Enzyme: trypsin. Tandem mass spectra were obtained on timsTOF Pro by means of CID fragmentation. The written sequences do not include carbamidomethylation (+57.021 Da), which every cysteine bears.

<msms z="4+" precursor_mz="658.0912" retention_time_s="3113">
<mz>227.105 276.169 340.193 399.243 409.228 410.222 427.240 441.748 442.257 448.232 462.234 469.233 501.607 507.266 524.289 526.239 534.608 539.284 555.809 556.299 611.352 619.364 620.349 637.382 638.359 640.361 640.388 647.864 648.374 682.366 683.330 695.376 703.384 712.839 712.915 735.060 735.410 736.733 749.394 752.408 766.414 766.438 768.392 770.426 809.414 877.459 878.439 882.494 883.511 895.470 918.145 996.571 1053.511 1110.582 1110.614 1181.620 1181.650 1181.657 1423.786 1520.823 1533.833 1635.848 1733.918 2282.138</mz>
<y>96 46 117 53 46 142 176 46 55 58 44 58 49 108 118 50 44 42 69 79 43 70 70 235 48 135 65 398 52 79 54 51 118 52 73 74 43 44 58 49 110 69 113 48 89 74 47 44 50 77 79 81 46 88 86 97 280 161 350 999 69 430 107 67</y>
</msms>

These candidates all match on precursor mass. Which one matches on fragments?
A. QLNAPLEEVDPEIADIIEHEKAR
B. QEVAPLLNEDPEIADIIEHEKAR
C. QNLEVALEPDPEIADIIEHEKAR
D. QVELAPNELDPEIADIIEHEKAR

QLNAPLEEVDPEIADIIEHEKAR, option A. In terms of matched b and y ions, the counts are 13 for A, 10 for B, 9 for C and 11 for D.

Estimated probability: 0.99
Fragment ions:
y5	640.361
y7	882.494
y7++	441.748
y9	1110.582
y9++	555.809
y10	1181.620
y11++	647.864
y12	1423.786
y13	1520.823
y14	1635.848
y19+++	735.060
b4	427.240
b5	524.289
b6	637.382
b7	766.414
b8	895.470
y12-H2O++	703.384
y13-NH3++	752.408
y14-H2O++	809.414
b4-H2O	409.228
b5-NH3	507.266
b6-H2O	619.364
b6-NH3	620.349
b7-NH3	749.394
b8-H2O	877.459
b8-NH3	878.439
int. PE	227.105
int. PLE	340.193
int. PLEE	469.233
int. PLEEVD	683.330